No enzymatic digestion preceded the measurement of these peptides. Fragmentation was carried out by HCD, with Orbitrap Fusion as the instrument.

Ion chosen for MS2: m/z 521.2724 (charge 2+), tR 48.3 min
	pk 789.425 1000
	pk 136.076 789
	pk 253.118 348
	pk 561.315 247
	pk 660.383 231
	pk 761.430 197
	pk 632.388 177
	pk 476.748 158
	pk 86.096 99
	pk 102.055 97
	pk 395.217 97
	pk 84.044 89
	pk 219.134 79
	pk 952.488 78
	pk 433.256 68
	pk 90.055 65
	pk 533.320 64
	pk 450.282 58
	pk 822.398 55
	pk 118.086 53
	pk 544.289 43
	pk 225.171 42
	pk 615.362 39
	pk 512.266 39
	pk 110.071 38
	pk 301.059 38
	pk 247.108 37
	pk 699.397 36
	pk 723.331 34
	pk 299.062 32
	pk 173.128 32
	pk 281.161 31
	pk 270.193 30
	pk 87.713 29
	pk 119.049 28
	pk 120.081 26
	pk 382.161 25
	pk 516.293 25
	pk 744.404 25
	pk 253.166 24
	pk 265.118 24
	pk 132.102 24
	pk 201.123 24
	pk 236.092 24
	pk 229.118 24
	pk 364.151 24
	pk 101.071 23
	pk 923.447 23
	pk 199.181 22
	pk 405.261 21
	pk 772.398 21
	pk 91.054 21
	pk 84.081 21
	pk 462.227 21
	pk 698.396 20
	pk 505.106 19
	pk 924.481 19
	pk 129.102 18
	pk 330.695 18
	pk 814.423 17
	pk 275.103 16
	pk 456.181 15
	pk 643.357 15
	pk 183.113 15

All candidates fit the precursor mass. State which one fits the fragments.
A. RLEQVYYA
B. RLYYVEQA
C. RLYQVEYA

C
Matched b and y ions by option: 7 for A, 5 for B and 13 for C.

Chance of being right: 0.99
Ion assignments: immonium E-H2O at 84.044 | immonium L/I at 86.096 | y1 at 90.055 | immonium Q at 101.071 | immonium E at 102.055 | immonium Y at 136.076 | int. VE-CO at 201.123 | int. VE at 229.118 | y2 at 253.118 | b2-NH3 at 253.166 | b2 at 270.193 | b4++ at 281.161 | b5++ at 330.695 | y3-H2O at 364.151 | y3 at 382.161 | b6++ at 395.217 | a3 at 405.261 | b3 at 433.256 | b7++ at 476.748 | precursor-H2O++ at 512.266 | a4 at 533.320 | b4-NH3 at 544.289 | b4 at 561.315 | a5 at 632.388 | b5-NH3 at 643.357 | b5 at 660.383 | a6 at 761.430 | b6-NH3 at 772.398 | b6 at 789.425 | b7 at 952.488